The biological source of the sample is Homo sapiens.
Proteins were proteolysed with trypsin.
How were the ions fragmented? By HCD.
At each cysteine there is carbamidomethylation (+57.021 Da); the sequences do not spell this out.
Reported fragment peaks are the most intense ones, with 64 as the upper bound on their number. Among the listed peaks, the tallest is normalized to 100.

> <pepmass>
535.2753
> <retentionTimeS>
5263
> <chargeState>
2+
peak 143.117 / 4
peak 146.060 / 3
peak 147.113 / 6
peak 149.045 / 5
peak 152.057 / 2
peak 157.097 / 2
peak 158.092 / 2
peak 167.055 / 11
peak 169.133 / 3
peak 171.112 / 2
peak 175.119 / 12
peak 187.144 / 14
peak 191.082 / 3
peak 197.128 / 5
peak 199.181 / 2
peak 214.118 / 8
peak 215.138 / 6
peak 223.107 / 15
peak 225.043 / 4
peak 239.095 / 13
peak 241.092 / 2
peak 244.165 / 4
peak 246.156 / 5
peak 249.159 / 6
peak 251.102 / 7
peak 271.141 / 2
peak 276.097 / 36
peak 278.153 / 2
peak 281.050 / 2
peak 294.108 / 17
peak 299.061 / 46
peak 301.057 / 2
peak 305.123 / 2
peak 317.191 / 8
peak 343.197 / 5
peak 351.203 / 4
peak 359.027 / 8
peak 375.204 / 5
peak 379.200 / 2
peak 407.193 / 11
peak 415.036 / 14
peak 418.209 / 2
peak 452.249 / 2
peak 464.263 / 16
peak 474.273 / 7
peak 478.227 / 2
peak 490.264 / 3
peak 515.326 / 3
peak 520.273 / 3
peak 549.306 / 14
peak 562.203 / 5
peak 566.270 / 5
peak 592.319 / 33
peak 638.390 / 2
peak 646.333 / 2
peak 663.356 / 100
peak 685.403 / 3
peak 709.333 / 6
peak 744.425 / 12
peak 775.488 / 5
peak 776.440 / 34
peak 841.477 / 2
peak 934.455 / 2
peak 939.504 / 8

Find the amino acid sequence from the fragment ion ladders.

Charge 2+ and m/z 535.2753 put the neutral mass of the precursor at 1068.536 Da.

y series, reading in from the C-terminus, initial value water plus a proton (19.018):
y1 175.119: +156.101 = R
y2 246.156: +71.037 = A
y3 317.191: +71.035 = A
y4 464.263: +147.072 = F
y5 592.319: +128.056 = Q
y6 663.356: +71.037 = A
y7 776.440: +113.084 = L/I
y8 939.504: +163.064 = Y
Delta mass, final y ion to intact peptide (MH+): 130.04 = S with the terminal +43.01

Beginning at a proton (1.007), read the b ions from the N-terminus:
b ion 294.108: +293.101 = residues not identified by this step
b ion 407.193: +113.085 = L/I
b ion 478.227: +71.034 = A

Peptide match (+43.01)-SYLAQFAAR; calc. mass 1068.535 Da. Caveat: nothing in these steps tells L from I.

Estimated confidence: near certain
What each peak is: 175.12: y_1+, 246.16: y_2+, 317.19: y_3+, 464.26: y_4+, 592.32: y_5+, 663.36: y_6+, 776.44: y_7+, 939.50: y_8+, 294.11: b_2+, 407.19: b_3+, 478.23: b_4+, 158.09: y_1-NH3+, 646.33: y_6-NH3+, 276.10: b_2-H2O+, 379.20: a_3+, 418.21: int(AQFA)